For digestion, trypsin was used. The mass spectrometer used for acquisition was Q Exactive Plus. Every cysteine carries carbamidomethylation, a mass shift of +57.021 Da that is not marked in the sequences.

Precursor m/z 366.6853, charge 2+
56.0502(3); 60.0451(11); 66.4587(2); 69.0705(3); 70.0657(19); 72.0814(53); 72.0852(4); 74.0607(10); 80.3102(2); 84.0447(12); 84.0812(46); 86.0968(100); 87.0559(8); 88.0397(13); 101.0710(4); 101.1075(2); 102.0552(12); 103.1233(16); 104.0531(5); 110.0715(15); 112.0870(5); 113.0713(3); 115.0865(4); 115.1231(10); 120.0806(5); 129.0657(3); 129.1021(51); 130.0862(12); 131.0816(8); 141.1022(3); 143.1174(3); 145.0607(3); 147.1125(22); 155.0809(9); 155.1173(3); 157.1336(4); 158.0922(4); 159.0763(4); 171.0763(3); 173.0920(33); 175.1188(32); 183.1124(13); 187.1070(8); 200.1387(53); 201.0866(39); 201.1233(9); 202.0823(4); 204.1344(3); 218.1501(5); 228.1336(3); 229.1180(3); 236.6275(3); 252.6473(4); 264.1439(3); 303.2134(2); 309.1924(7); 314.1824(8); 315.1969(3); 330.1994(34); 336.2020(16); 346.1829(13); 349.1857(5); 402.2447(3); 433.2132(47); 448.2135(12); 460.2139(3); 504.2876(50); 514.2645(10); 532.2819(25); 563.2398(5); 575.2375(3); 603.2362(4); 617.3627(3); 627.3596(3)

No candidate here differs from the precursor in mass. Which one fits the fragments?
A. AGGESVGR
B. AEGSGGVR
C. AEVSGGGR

Answer: C

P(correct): 0.90
Identified fragments: 60.0451 [immonium S] | 72.0814 [immonium V] | 84.0447 [immonium E-H2O] | 102.0552 [immonium E] | 112.0870 [immonium R-NH3] | 158.0922 [y1-NH3] | 173.0920 [a2] | 175.1188 [y1] | 201.0866 [b2] | 202.0823 [int SGG] | 346.1829 [y4] | 433.2132 [y5] | 532.2819 [y6]